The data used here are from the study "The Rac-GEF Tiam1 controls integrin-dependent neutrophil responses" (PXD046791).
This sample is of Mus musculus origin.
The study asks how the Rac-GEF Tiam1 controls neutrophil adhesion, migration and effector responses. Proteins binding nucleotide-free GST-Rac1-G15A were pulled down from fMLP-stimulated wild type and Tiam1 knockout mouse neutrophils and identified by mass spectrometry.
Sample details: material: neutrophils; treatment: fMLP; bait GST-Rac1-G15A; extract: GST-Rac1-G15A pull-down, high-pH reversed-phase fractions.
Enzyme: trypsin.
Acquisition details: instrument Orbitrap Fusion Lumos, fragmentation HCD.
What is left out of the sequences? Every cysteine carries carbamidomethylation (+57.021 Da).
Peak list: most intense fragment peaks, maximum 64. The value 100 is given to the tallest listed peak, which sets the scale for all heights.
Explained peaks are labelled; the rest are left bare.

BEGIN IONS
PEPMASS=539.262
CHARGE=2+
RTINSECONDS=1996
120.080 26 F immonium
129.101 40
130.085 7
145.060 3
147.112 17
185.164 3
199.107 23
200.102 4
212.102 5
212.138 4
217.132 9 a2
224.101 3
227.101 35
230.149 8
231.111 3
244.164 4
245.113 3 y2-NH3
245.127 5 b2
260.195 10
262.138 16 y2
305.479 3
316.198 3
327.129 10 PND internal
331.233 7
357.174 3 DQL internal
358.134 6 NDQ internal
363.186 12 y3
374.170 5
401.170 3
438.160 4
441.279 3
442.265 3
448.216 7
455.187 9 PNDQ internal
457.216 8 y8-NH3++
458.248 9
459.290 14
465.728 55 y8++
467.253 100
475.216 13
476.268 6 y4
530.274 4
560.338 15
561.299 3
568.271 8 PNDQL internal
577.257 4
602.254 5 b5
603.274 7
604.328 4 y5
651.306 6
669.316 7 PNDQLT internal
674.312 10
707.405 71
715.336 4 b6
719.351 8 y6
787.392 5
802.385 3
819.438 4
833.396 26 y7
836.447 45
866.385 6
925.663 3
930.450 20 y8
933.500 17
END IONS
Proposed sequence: FPNDQLTKD
Conf.: firm
Close rivals: none found
Modifications: none
Formula: C47H72N12O17
Calculated mass: 1076.5138 Da
Bonds covered: 7 of 8
Protein's organism: Mus musculus
Neutral mass: 1076.509 Da
Order not fixed by the main ion series: K8-D9